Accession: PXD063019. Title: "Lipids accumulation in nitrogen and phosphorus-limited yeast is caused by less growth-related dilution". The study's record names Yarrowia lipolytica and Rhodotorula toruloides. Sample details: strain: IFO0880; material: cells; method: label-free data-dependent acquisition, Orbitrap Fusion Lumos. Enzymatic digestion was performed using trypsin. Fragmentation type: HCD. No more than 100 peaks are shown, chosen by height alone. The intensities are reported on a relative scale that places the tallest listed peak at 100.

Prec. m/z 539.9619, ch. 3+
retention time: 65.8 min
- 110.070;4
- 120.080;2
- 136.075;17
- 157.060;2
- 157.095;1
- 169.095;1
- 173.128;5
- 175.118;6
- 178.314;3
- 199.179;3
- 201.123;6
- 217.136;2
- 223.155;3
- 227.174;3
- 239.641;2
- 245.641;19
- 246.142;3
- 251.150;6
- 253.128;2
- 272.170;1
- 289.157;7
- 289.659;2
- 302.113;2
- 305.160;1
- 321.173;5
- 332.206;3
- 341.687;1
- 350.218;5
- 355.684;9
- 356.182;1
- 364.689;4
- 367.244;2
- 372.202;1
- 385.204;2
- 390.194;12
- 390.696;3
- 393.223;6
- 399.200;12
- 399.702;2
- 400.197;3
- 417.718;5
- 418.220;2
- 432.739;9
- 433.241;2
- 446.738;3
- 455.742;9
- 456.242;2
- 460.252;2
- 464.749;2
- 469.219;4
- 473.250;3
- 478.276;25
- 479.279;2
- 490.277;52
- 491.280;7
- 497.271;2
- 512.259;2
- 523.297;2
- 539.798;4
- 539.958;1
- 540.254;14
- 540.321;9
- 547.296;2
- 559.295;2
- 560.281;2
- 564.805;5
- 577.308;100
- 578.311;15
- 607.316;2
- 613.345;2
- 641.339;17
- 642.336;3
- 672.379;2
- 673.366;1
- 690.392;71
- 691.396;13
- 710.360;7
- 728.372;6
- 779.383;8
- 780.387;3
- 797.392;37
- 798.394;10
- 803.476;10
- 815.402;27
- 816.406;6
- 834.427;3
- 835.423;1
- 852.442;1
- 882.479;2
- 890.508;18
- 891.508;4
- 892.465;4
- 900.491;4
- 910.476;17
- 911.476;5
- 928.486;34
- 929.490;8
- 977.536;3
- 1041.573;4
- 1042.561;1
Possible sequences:
1. HLVQYSSLISPAFR (prob. 99%)
Formula: C75H116N20O20 | Calculated monoisotopic mass: 1616.8675 Da | Error: -2.2 ppm | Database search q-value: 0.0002 | Neutral mass: 1616.864 Da | Residues whose order the peaks leave open: H1-L2, A12-F13
Marked peaks:
m/z 175.12: y1
m/z 393.22: y3
m/z 490.28: y4
m/z 245.64: y4++
m/z 577.31: y5
m/z 289.16: y5++
m/z 690.39: y6
m/z 803.48: y7
m/z 890.51: y8
m/z 977.54: y9
m/z 251.15: b2
m/z 350.22: b3
m/z 478.28: b4
m/z 239.64: b4++
m/z 641.34: b5
m/z 321.17: b5++
m/z 728.37: b6
m/z 364.69: b6++
m/z 815.40: b7
m/z 928.49: b8
m/z 464.75: b8++
m/z 1041.57: b9
m/z 564.81: b10++
m/z 305.16: y2-NH3
m/z 473.25: y4-NH3
m/z 559.30: y5-H2O
m/z 560.28: y5-NH3
m/z 672.38: y6-H2O
m/z 673.37: y6-NH3
m/z 332.21: b3-H2O
m/z 710.36: b6-H2O
m/z 355.68: b6-H2O++
m/z 797.39: b7-H2O
m/z 399.20: b7-H2O++
m/z 910.48: b8-H2O
m/z 455.74: b8-H2O++
m/z 223.16: a2
m/z 613.35: a5
m/z 900.49: a8
m/z 539.96: prec+++
m/z 169.10: internal PA
m/z 173.13: internal SL-CO
m/z 199.18: internal LI-CO
m/z 201.12: internal SL
m/z 227.17: internal LI
m/z 110.07: imm(H)
m/z 120.08: imm(F)
m/z 136.08: imm(Y)
m/z 246.14: y4++ iso1
m/z 289.66: y5++ iso1
m/z 356.18: b6-H2O++ iso1
m/z 399.70: b7-H2O++ iso1
m/z 456.24: b8-H2O++ iso1
m/z 479.28: b4 iso1
m/z 491.28: y4 iso1
m/z 578.31: y5 iso1
m/z 691.40: y6 iso1
m/z 798.39: b7-H2O iso1
m/z 816.41: b7 iso1
m/z 891.51: y8 iso1
m/z 911.48: b8-H2O iso1
m/z 929.49: b8 iso1